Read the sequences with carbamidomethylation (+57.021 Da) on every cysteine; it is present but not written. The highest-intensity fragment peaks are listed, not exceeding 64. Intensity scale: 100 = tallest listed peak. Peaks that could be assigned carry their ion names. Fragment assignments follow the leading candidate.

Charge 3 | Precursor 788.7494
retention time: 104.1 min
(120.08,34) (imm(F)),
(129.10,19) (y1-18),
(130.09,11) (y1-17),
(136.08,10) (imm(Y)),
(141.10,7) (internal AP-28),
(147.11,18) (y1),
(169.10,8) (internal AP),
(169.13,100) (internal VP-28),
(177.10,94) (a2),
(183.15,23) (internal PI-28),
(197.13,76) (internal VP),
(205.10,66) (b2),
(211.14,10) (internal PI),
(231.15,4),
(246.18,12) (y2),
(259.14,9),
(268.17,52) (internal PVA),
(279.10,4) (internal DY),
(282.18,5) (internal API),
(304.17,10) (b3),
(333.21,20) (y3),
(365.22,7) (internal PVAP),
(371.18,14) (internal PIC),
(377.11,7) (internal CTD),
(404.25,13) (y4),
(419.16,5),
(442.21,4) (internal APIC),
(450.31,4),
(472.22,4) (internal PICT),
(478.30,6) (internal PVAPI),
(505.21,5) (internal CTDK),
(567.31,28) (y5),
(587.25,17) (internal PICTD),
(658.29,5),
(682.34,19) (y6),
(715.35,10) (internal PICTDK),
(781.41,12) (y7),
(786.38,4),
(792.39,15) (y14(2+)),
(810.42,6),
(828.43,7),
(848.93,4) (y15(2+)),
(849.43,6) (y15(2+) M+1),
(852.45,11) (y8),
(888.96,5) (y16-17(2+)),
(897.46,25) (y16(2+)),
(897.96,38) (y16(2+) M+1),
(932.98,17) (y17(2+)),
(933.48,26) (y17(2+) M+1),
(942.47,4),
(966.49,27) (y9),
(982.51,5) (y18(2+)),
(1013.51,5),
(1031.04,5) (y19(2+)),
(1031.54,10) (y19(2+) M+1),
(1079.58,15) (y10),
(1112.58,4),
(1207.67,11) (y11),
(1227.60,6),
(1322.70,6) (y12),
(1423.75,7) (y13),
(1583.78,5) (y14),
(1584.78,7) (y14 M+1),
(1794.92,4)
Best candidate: GFVPVAPICTDKINAVDYASVK [0.99]
Calculated mass: 2363.2195 Da | Precursor error: +2.9 ppm | Backbone bonds with an ion: 20 of 21 | Source protein: Putative protein-lysine deacylase ABHD14B (Abhd14b, Q8VCR7) | Observed mass: 2363.226 Da

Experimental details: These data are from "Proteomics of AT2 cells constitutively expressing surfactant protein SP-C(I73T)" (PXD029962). The material is from Mus musculus. Recorded for this sample: strain: C57BL/6J; material: isolated lung alveolar type 2 cells; genotype: Sftpc I73T knock-in (I73T/CreERT). Digestion was done with trypsin. Spectra were acquired by HCD fragmentation; the instrument was Q Exactive HF.